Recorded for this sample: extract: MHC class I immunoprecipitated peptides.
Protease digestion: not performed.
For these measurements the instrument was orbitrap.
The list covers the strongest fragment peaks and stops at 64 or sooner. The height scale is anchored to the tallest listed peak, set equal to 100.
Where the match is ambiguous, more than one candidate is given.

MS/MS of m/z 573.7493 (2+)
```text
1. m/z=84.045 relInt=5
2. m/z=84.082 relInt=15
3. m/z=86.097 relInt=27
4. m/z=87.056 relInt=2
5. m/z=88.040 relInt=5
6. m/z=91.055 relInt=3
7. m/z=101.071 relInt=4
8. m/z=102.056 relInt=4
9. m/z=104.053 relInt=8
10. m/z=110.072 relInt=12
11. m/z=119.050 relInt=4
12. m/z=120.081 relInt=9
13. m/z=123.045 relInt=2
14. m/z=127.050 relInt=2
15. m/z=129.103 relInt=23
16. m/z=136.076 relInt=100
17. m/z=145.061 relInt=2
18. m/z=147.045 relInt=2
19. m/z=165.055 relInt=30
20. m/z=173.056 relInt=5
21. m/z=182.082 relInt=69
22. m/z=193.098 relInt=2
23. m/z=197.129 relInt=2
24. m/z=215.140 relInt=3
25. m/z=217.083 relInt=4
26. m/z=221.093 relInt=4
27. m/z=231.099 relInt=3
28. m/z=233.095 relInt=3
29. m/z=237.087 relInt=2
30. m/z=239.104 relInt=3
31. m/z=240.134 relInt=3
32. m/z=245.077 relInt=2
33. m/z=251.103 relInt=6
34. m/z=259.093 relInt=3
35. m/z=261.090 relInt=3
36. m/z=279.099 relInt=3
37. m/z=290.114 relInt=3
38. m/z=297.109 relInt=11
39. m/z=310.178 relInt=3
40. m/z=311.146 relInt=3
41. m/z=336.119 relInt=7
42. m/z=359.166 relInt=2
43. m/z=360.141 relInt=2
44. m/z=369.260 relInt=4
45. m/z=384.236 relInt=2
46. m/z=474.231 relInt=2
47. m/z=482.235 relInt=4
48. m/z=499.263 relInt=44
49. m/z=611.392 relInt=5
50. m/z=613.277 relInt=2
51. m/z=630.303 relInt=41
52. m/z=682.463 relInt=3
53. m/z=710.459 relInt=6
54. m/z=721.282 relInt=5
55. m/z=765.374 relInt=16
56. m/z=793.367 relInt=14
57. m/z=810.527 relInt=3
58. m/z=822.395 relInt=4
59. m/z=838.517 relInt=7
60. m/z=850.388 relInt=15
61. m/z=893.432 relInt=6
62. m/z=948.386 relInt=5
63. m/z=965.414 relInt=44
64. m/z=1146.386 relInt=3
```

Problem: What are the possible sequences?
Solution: RLNDMYGDY
How sure: almost certain
Next best: n/a

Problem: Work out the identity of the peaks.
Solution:
86.097  imm(L/I)
87.056  imm(N)
88.040  imm(D)
104.053  imm(M)
136.076  imm(Y)
145.061  internal GD-CO
173.056  internal GD
182.082  y1+
193.098  internal YG-CO
221.093  internal YG
279.099  y2-H2O+
297.109  y2+
336.119  y3-H2O+
384.236  b3+
482.235  b4-NH3+
499.263  b4+
613.277  b5-NH3+
630.303  b5+
765.374  a6+
793.367  b6+
822.395  a7+
850.388  b7+
948.386  b8-NH3+
965.414  b8+

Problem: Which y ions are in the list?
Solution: y1 and y2.

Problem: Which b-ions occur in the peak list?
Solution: b3, b4, b5, b6, b7 and b8.

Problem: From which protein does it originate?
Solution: Monocarboxylate transporter 1 (SLC16A1, P53985), residues 411 to 419.